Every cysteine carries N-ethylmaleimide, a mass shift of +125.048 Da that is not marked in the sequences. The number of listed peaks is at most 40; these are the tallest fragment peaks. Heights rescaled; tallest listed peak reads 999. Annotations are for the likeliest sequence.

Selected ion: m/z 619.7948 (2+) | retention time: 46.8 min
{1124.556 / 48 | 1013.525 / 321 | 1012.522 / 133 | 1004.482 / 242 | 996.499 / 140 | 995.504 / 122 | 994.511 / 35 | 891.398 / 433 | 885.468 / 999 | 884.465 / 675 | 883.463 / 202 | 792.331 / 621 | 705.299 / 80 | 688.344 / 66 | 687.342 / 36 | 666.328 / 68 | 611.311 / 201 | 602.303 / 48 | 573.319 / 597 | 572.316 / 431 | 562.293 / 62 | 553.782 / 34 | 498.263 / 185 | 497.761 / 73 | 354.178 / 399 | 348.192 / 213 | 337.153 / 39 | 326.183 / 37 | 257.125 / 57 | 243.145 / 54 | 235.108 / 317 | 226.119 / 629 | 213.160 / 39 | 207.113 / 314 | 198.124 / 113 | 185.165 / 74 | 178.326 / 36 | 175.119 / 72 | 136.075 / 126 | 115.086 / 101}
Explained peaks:
mz,ion
175.119,y1
705.299,y5
792.331,y6
891.398,y7
1004.482,y8
235.108,b2
348.192,b3
207.113,a2
136.075,imm(Y)
Potential peptides:
1) AYLVSCTNSR: 99%
PTMs: only the fixed ones | Calculated monoisotopic mass: 1237.5761 Da | Backbone bonds with an ion: 5 of 9 | Neutral mass: 1237.575 Da | Residues the ladder does not order: A1-Y2, C6-S9

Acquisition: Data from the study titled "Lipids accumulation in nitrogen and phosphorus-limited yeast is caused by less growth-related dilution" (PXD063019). Organisms in this study: Yarrowia lipolytica and Rhodotorula toruloides. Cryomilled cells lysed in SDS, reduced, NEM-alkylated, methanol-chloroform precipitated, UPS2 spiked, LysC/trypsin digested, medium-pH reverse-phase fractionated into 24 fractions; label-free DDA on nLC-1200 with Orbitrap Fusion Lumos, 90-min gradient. Sample conditions: strain: IFO0880; material: cells; method: label-free data-dependent acquisition, Orbitrap Fusion Lumos. Cleavage enzyme: trypsin. Peptides were fragmented with HCD.